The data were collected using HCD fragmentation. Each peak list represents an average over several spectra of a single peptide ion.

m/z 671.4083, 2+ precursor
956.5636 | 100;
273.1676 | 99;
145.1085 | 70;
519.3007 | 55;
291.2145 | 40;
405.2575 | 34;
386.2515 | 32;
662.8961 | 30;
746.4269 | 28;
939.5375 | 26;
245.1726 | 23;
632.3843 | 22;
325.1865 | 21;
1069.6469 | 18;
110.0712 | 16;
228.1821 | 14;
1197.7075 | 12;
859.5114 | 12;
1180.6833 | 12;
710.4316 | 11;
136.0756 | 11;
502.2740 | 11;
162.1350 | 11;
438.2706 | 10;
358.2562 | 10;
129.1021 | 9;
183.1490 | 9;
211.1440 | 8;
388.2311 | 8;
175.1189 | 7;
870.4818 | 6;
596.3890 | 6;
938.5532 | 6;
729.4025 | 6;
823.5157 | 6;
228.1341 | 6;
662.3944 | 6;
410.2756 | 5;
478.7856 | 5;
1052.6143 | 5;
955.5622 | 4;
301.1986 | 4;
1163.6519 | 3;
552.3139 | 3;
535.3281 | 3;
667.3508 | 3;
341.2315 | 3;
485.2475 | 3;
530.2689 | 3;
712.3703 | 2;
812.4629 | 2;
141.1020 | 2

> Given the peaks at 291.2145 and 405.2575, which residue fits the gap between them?
gap=114.0430; residue=asparagine (N); residue mass=114.0429

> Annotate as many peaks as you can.
291.2145,y1 +K(+144.10)
405.2575,y2 +N
519.3007,y3 +N
632.3843,y4 +I
746.4269,y5 +N
859.5114,y6 +L
956.5636,y7 +P
478.7856,y7++
1069.6469,y8 +L
535.3281,y8++
273.1676,b1 +(+144.10)-Q
386.2515,b2 +L
596.3890,b4 +PL
710.4316,b5 +N
823.5157,b6 +I
388.2311,y2-NH3
502.2740,y3-NH3
729.4025,y5-NH3
939.5375,y7-NH3
1052.6143,y8-NH3
245.1726,a1
358.2562,a2
662.8961,precursor-NH3++
183.1490,int(LP-CO)
211.1440,int(LP)
228.1341,int(LN)
325.1865,int(PLN)
438.2706,int(LPLN)
552.3139,int(PLNIN)
145.1085,cleaved tag

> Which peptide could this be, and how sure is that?
1) (+144.10)-QLPLNINNK(+144.10) [99%]